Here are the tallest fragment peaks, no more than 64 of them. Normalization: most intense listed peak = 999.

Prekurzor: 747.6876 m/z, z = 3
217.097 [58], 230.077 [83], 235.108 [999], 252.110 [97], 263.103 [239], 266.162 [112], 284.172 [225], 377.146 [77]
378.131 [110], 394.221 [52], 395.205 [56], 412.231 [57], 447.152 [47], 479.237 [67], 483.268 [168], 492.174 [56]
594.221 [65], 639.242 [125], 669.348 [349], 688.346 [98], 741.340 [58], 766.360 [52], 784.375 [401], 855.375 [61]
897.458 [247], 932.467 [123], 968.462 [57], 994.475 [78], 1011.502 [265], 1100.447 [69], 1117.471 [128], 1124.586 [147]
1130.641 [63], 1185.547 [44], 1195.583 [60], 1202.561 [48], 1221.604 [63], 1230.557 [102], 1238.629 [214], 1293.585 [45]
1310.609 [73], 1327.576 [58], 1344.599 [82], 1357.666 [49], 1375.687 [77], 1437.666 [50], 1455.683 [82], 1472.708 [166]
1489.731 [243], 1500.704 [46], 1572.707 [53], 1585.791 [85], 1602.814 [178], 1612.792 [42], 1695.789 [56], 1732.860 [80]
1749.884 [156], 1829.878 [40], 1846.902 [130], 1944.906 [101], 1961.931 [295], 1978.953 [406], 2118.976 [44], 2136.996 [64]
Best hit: DFDNFINHNLNLDWAQHK (confidence 99%)
Elemental formula: C101H141N29O30
Monoisotopic mass: 2240.0399 Da
Mass error: +0.5 ppm
Backbone bonds with an ion: 15 of 17
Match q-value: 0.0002
Protein's organism: Saccharomyces cerevisiae
Precursor neutral mass: 2240.041 Da
Ions assigned:
m/z 230.077: int. DN
m/z 235.108: a2
m/z 252.110: int. NH
m/z 263.103: b2
m/z 266.162: y2-H2O
m/z 284.172: y2
m/z 377.146: int. FDN
m/z 378.131: b3
m/z 394.221: y3-H2O
m/z 395.205: y3-NH3
m/z 412.231: y3
m/z 479.237: int. INHN
m/z 483.268: y4
m/z 492.174: b4
m/z 639.242: b5
m/z 669.348: y5
m/z 688.346: y11++
m/z 766.360: y6-H2O
m/z 784.375: y6
m/z 897.458: y7
m/z 932.467: y15++
m/z 994.475: y8-NH3
m/z 1011.502: y8
m/z 1100.447: b9-NH3
m/z 1117.471: b9
m/z 1124.586: y9
m/z 1202.561: a10
m/z 1221.604: y10-NH3
m/z 1230.557: b10
m/z 1238.629: y10
m/z 1327.576: b11-NH3
m/z 1344.599: b11
m/z 1357.666: y11-H2O
m/z 1375.687: y11
m/z 1472.708: y12-NH3
m/z 1489.731: y12
m/z 1572.707: b13
m/z 1585.791: y13-NH3
m/z 1602.814: y13
m/z 1732.860: y14-NH3
m/z 1749.884: y14
m/z 1846.902: y15-NH3
m/z 1961.931: y16-NH3
m/z 1978.953: y16

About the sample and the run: The sample was sourced from Saccharomyces cerevisiae. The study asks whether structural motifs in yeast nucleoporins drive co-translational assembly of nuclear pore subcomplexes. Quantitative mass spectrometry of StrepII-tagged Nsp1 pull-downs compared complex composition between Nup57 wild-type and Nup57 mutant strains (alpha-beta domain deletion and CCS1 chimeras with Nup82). The sample: material: affinity pull-down eluate. The digest was prepared with trypsin. The spectra were recorded on Orbitrap Fusion Lumos. Peaks come from MaxQuant's processed lists, in which most multiply charged fragments are given as 1+.